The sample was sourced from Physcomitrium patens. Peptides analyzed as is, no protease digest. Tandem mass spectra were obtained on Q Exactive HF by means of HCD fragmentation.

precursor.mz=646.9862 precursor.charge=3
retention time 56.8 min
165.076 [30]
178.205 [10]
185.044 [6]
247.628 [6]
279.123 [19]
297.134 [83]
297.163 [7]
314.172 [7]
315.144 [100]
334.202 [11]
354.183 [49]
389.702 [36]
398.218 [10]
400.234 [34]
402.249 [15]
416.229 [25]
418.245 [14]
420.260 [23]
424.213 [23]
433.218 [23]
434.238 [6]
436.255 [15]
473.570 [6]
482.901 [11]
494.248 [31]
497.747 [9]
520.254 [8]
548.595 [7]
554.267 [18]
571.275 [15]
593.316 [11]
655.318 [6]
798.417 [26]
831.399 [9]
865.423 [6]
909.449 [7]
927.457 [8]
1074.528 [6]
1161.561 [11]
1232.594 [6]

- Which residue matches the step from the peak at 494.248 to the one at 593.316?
  The separation is 99.068, consistent with valine (V) at residue mass 99.068.

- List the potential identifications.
  * [+42.0106]-SRAHVNASFEPAHVDFL (high, 99%)

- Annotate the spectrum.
  354.183 b6^2, 389.702 b7^2, 494.248 b4, 798.417 y7, 433.218 b8^2, 424.213 b8-H2O^2, 571.275 b10^2, 593.316 b5, 1161.561 y10, 497.747 b9-H2O^2, 520.254 internal-PAHVD, 927.457 y8, 909.449 y8-H2O, 297.163 b5^2, 1232.594 y11, 865.423 b8, 1074.528 y9, 655.318 b12^2, 247.628 b4^2

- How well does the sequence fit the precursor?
  Since the calculated m/z is 646.9867, the error works out to -0.8 ppm.

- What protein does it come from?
  Uncharacterized protein (LOC112280612, A9T2Y3), residues 2 to 18.

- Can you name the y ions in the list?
  y7, y8, y9, y10 and y11.